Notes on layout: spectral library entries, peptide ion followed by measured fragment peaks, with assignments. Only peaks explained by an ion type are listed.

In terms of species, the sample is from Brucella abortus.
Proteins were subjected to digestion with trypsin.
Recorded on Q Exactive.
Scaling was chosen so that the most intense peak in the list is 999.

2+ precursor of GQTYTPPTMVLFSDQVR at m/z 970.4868
136.0759 32 imm. Y
169.0623 28 b2-17
175.1199 32 y1
186.0887 95 b2
237.1231 33 int TY-28
265.1183 50 int TY
269.1252 93 b3-18
287.1360 129 b3
366.1671 33 int TYT
402.2494 104 y3
432.1880 27 b4-18
526.2745 26 int PPTMV
533.2405 85 b5-18
604.3071 46 y5
695.3655 454 y12^2
751.3748 118 y6
864.4532 90 y7
963.5283 90 y8
1195.6166 79 y10
1292.6722 186 y11
1389.7227 999 y12
1490.7706 149 y13
1653.8224 31 y14
Assignment confidence: secure, 99%

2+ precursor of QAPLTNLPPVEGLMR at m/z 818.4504
175.1202 37 y1
182.0932 61 b2-18
183.1498 90 int PL-28
200.1046 19 b2
211.1456 90 int PL
216.0990 25 int TN
280.1294 39 b3-17
294.1819 35 int PPV
312.1924 36 int PLT
329.1821 21 int LTN
426.2362 106 int PLTN
449.7486 95 y8^2
476.2636 68 y4
539.3224 110 int PLTNL
718.9084 20 y13^2
721.3948 33 b7-17
801.4326 86 y7
809.4413 29 p-18^2
809.9422 67 p-17^2
881.4684 37 y8-17
898.4837 999 y8
1011.5723 129 y9
1125.6168 162 y10
1226.6571 139 y11
1436.7864 123 y13
Assignment confidence: secure, 99%

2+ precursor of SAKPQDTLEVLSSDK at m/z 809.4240
129.1028 999 y1-18
147.1136 43 y1
341.1471 58 int PQD
349.1727 53 y3
436.2059 112 y4
549.2896 77 y5
648.3547 55 y6
666.3387 118 y12^2
684.3240 61 int PQDTLE
730.3844 123 y13^2
777.3987 54 y7
991.5247 69 y9
1069.5480 41 b10
1106.5591 87 y10
1234.6069 43 y11
1313.6632 62 y12-18
1331.6732 627 y12
Assignment confidence: secure, 99%